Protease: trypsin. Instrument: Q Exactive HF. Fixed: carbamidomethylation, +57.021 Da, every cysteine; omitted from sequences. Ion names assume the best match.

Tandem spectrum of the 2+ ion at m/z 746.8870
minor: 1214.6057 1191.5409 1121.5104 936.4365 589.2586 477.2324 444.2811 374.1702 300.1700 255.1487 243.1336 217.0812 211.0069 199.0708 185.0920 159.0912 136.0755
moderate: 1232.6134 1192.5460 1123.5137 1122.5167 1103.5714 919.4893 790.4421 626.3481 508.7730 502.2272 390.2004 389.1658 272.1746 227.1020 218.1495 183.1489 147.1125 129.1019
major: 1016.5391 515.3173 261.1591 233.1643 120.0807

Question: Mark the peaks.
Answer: 233.1643 is a2; 261.1591 is b2; 120.0807 is F immonium; 1016.5391 is y9; 515.3173 is y5; 1103.5714 is y10; 1232.6134 is y11; 508.7730 is y9²⁺; 790.4421 is y7; 390.2004 is b3; 147.1125 is y1; 502.2272 is int(PEFQ); 919.4893 is y8; 227.1020 is int(PE); 218.1495 is y2; 626.3481 is y6-NH3; 129.1019 is y1-H2O; 1214.6057 is y11-H2O; 185.0920 is int(SP); 243.1336 is int(LE); 217.0812 is int(ES); 477.2324 is b4; 199.0708 is int(ES-H2O); 374.1702 is int(PEF)

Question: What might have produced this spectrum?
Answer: FLESPEFQPSIAK
Match confidence: 0.99